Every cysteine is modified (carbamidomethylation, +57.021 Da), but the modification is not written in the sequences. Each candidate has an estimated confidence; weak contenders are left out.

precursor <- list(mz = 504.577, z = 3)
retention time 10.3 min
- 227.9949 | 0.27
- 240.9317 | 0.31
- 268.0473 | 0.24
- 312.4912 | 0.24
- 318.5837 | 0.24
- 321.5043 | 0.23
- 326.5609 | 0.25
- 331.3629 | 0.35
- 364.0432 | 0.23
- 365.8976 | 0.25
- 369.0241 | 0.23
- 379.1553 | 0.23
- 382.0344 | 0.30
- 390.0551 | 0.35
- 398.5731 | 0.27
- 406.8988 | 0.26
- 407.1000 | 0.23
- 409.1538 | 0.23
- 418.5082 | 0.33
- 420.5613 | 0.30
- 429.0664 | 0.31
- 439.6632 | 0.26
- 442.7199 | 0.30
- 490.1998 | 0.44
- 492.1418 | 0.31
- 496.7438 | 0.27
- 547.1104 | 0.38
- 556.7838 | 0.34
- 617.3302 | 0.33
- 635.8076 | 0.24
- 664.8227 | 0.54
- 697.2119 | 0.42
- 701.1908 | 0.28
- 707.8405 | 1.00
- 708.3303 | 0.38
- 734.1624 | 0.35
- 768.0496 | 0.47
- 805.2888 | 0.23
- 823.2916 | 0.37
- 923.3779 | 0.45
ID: PSGASTGAHEANEKR - 0.45; or none of these - 0.55
Precursor neutral mass: 1510.709 Da
Peaks accounted for: 707.8405: y14²⁺, 556.7838: y10²⁺, 617.3302: y5, 635.8076: y12²⁺

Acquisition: The sample originates from Caulobacter vibrioides NA1000. Sample details: strain: NA1000; medium: PYE. Protease for the digest: trypsin. Instrument = timsTOF Pro.